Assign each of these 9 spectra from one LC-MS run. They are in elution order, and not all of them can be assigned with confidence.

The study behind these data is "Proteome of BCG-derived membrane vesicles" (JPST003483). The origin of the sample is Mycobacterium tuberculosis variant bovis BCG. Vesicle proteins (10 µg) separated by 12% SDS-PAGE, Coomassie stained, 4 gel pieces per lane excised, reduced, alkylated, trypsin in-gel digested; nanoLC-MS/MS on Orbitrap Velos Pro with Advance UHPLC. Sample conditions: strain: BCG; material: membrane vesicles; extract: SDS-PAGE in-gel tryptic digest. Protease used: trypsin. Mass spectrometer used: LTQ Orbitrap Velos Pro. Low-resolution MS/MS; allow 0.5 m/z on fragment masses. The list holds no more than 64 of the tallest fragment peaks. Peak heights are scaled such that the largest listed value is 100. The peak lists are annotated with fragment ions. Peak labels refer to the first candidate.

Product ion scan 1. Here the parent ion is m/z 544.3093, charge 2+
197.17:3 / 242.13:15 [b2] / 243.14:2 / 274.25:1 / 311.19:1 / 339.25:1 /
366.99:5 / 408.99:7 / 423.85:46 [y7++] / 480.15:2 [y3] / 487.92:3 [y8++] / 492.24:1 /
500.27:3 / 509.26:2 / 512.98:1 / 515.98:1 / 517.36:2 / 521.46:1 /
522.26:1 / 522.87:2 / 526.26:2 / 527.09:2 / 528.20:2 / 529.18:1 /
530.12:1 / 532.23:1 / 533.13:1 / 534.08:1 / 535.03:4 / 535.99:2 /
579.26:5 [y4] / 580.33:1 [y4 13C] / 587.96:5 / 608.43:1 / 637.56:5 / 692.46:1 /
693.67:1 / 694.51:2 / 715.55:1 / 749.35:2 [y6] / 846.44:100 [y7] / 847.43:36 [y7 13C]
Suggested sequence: LKPGIVMC(pam)R
Confidence: 0.70
Alternatives: nothing close
Precursor neutral mass: 1086.604 Da

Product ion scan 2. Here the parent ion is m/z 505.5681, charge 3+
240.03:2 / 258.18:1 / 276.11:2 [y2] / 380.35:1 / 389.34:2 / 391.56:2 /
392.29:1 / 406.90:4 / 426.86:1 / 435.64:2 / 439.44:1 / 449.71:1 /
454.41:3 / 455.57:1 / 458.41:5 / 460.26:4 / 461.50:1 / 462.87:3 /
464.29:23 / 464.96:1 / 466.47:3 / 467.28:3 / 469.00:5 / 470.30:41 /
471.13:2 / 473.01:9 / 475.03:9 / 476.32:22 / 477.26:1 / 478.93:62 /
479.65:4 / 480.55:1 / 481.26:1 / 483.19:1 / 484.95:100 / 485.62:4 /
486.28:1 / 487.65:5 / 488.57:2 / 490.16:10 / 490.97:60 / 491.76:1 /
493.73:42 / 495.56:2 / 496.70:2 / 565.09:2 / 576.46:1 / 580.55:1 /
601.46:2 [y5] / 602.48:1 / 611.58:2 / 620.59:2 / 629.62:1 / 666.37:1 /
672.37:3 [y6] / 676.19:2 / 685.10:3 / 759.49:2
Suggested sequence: EKQDTTSAVLLEK, carrying an iron(III) ion in place of three protons (+52.911 Da) at an undetermined site
Confidence: 0.40
Alternatives: nothing close
Precursor neutral mass: 1513.682 Da

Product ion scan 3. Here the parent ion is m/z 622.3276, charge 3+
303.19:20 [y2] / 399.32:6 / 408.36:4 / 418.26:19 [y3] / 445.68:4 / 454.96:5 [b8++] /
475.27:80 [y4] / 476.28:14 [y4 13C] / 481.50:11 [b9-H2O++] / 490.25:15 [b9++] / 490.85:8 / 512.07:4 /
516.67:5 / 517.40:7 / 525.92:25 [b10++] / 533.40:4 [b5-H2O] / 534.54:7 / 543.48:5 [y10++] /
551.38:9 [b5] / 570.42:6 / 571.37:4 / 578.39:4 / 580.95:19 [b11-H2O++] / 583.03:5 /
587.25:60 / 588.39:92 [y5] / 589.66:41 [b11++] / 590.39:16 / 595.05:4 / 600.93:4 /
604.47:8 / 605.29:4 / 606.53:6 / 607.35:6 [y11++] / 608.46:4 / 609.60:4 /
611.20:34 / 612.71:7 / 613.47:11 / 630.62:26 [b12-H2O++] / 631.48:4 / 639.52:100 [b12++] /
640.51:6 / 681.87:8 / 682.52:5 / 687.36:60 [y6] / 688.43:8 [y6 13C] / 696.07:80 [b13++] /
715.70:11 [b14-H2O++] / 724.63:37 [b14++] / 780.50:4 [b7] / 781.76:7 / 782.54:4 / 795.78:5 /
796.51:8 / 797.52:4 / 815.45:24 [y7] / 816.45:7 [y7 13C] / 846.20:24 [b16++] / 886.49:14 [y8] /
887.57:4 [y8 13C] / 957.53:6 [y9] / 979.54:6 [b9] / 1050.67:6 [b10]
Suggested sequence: THQALTQQAAQVIGN(deam)QR
Confidence: 0.90
Alternatives: THQALTQQAAQVIGNQ(deam)R - 0.05
Too few site-determining ions to place the modification firmly.
Taxon: Mycobacterium tuberculosis; Precursor neutral mass: 1863.961 Da; Residues the ladder does not order: T1-L5

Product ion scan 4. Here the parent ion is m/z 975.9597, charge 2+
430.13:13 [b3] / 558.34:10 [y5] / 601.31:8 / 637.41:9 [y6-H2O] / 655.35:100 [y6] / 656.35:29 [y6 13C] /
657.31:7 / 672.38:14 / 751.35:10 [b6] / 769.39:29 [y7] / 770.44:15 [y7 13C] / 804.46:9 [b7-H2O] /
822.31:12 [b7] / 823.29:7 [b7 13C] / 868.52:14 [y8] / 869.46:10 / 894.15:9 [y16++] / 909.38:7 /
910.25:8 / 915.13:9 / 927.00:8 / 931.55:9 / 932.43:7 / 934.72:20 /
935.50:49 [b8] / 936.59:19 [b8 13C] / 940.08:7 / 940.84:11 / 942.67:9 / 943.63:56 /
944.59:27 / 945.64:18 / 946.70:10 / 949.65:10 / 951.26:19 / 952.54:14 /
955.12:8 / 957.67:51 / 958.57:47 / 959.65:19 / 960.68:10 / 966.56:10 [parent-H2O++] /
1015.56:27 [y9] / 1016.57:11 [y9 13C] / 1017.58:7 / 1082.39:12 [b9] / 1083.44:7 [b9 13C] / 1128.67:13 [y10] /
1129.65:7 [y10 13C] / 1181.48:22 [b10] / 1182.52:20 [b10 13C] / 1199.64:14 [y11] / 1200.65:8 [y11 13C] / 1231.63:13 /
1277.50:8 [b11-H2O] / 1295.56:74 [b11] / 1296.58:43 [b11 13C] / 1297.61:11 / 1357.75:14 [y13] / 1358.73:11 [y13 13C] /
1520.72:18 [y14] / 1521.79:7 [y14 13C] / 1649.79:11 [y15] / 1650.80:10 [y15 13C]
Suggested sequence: YHEYGTAIM(ox)VNPPGTQR via the M+1 peak
Confidence: 0.99
Alternatives: nothing close
Precursor neutral mass: 1949.905 Da (M+1 peak); Residues the ladder does not order: G5-T6, P13-R17

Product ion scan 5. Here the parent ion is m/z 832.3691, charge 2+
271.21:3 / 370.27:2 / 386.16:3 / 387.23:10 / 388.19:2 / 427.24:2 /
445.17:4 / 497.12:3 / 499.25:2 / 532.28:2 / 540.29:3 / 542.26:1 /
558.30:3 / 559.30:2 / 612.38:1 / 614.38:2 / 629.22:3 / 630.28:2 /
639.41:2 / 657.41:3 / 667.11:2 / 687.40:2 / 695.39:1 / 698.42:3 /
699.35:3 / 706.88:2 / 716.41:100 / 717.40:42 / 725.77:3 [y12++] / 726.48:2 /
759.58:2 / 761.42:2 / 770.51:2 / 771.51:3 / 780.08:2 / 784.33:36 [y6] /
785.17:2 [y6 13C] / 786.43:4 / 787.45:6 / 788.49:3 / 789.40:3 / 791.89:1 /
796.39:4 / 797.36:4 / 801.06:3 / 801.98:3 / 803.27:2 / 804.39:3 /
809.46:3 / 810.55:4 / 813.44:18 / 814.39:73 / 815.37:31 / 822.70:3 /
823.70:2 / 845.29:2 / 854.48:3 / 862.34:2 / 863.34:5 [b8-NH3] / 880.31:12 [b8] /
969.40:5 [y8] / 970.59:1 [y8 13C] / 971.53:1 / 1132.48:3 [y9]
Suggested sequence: NVSGC(pam)YGQPPDNWR
Confidence: 0.40
Alternatives: nothing close
Precursor neutral mass: 1662.724 Da

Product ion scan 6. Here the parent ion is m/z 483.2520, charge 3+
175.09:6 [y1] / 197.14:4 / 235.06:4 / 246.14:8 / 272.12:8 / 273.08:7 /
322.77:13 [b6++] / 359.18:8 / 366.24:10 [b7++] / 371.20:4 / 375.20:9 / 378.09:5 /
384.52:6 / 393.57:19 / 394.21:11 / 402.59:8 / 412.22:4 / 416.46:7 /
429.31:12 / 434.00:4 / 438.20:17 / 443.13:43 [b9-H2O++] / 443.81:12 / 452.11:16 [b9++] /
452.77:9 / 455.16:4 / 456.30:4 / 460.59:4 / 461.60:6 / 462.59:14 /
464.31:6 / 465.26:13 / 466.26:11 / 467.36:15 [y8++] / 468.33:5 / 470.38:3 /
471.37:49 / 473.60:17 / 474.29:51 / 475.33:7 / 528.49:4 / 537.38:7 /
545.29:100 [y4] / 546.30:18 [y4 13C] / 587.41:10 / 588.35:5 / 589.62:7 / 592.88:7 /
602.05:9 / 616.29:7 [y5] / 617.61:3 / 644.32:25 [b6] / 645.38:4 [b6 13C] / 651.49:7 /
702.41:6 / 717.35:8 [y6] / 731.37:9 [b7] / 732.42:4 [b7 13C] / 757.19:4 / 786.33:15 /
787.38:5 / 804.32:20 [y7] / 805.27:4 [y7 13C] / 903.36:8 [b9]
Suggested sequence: IAC(pam)VGESTADRVR
Confidence: 0.50
Alternatives: nothing close
Precursor neutral mass: 1446.734 Da

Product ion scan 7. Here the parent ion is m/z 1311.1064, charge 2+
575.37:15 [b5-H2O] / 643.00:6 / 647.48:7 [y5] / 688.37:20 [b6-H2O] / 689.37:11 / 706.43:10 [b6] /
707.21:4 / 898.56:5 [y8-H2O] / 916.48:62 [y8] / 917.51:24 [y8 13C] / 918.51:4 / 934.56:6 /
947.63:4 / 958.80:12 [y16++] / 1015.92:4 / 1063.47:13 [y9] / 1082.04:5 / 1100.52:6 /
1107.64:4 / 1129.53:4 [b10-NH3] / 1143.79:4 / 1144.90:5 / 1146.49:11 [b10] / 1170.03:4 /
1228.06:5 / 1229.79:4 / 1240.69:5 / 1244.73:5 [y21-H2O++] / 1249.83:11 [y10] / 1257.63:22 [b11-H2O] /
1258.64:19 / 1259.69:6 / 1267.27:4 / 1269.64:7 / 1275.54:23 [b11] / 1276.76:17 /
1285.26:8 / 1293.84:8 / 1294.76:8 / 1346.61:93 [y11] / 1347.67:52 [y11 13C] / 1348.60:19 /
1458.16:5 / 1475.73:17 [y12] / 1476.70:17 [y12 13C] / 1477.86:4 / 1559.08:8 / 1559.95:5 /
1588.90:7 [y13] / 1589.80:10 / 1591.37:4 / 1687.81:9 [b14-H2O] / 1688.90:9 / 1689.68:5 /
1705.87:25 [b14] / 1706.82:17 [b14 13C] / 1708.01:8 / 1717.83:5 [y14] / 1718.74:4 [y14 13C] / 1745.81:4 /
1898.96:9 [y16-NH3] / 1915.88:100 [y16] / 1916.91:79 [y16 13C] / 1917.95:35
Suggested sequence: DYVNTIPTELEPWFPGDEDVER
Confidence: 0.90
Alternatives: nothing close
Taxon: Mycobacterium tuberculosis; Precursor neutral mass: 2620.198 Da; Residues the ladder does not order: D1-I6, P7-T8, P15-D17, E18-R22

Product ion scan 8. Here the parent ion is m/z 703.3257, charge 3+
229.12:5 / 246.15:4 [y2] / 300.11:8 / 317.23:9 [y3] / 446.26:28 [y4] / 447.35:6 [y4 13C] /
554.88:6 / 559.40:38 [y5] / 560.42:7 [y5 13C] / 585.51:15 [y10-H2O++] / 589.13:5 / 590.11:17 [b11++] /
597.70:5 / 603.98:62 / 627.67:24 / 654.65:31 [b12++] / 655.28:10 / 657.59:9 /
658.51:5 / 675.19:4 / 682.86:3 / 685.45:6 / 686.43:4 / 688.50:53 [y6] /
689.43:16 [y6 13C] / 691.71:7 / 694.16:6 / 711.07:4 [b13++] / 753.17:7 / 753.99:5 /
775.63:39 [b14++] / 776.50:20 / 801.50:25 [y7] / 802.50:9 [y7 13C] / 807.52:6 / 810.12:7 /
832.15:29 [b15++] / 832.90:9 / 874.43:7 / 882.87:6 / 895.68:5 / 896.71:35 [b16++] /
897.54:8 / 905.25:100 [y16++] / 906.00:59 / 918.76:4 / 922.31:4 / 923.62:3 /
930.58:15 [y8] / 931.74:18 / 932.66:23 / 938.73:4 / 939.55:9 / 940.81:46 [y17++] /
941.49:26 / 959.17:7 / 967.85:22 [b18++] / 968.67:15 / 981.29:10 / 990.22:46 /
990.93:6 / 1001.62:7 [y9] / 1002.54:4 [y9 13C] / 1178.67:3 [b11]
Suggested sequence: DLAPVTEAAWAEIELEAAR + an iron(III) ion in place of three protons (+52.911 Da) (site open)
Confidence: 0.90
Alternatives: nothing close
Taxon: Mycobacterium tuberculosis; Precursor neutral mass: 2106.955 Da

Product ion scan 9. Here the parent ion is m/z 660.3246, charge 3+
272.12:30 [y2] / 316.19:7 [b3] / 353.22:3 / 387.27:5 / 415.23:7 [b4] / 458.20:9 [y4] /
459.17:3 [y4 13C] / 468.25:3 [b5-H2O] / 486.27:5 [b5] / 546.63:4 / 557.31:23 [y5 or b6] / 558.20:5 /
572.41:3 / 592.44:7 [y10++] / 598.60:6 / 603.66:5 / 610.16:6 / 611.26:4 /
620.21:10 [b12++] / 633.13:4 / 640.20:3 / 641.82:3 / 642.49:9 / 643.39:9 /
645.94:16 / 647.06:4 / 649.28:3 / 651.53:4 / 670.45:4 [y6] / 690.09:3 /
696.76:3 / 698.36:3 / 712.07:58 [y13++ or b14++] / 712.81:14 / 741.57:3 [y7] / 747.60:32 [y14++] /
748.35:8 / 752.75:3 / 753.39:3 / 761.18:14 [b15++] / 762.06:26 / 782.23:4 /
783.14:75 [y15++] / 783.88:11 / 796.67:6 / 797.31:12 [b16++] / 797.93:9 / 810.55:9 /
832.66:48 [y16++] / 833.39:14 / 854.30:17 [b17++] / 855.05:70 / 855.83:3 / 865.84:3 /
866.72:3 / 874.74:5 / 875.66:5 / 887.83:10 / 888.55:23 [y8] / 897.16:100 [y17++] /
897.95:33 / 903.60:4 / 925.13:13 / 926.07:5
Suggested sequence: SVEVAAPAAELFAIVADPR with an iron(III) ion in place of three protons (+52.911 Da); the site is not settled
Confidence: 0.90
Alternatives: nothing close
Taxon: Mycobacterium tuberculosis; Precursor neutral mass: 1977.952 Da